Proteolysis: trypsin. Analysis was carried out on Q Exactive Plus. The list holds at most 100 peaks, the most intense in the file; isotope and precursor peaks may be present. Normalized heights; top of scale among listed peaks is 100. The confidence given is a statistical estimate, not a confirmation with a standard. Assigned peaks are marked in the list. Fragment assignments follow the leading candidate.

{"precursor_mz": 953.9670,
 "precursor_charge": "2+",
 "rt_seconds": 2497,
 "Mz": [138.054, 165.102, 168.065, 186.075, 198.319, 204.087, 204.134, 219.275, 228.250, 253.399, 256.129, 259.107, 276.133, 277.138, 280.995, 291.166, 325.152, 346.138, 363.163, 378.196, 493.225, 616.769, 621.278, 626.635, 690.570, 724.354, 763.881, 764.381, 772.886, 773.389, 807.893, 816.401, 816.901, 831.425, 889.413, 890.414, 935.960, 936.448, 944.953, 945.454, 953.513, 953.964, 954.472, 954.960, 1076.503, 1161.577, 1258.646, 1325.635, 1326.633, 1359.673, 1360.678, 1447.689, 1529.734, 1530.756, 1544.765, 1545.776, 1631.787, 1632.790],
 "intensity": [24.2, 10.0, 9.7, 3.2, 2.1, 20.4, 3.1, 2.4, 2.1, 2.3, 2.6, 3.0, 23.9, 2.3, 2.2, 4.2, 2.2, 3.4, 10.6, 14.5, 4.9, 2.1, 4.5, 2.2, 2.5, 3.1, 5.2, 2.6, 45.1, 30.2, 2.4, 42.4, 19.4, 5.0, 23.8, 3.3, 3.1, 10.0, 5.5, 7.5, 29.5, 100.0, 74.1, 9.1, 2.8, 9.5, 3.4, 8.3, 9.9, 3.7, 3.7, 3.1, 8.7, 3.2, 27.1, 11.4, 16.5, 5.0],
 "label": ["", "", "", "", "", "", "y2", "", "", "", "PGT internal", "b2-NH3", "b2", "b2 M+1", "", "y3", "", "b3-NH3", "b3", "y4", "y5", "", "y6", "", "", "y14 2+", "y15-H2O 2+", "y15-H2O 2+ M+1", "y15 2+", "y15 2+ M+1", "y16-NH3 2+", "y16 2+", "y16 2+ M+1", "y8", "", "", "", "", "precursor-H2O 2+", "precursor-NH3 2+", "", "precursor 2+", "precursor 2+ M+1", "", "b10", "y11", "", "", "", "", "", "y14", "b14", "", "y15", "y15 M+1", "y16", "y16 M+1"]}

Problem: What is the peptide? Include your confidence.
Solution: FQSPGTQSSRPIQDSSGK
Assignment confidence: 99%

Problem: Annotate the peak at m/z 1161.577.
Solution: The peak at m/z 1161.577 belongs to y11, i.e. the last 11 residues (SSRPIQDSSGK), charge 1+.